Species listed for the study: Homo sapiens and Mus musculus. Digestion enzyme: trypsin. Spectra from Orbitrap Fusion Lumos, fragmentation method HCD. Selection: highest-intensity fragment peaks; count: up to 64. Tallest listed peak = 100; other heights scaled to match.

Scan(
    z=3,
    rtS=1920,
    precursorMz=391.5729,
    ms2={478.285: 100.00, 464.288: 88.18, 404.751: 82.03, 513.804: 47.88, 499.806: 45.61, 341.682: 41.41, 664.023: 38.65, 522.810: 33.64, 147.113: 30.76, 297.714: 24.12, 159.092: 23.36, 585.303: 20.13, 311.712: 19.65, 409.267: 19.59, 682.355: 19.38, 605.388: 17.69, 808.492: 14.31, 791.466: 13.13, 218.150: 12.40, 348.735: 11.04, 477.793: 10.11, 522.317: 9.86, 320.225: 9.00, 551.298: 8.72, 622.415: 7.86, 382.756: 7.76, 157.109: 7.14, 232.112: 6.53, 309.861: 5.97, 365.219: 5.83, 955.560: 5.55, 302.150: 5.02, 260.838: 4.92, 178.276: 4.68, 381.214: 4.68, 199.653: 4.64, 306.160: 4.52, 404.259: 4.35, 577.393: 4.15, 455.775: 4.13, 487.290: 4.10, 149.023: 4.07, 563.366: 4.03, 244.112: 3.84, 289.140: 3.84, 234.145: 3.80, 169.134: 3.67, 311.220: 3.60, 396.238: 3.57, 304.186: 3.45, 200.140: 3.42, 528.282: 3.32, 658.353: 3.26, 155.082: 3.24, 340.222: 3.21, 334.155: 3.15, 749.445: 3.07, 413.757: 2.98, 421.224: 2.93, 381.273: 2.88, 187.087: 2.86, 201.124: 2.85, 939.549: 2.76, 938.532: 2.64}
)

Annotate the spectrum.
y1 (147.113), b2++ (157.109), imm. W (159.092), y2-H2O (200.140), y2-NH3 (201.124), y2 (218.150), internal WF-CO (306.160), b5++ (311.712), internal WF (334.155), y3 (365.219), b6-NH3++ (396.238), b6++ (404.751), b3-NH3 (409.267), b7++ (478.285), b8++ (513.804), y4 (551.298), b5-NH3 (605.388), b5 (622.415), b6-NH3 (791.466), b6 (808.492), b7-NH3 (938.532), b7 (955.560)

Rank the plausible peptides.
{"RRLPVWFAK": 0.99}

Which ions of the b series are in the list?
b2, b5, b6, b7 and b8.

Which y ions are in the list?
y1, y2, y3 and y4.

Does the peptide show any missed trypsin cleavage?
No cut occurred after R1 and R2, so the count is 2.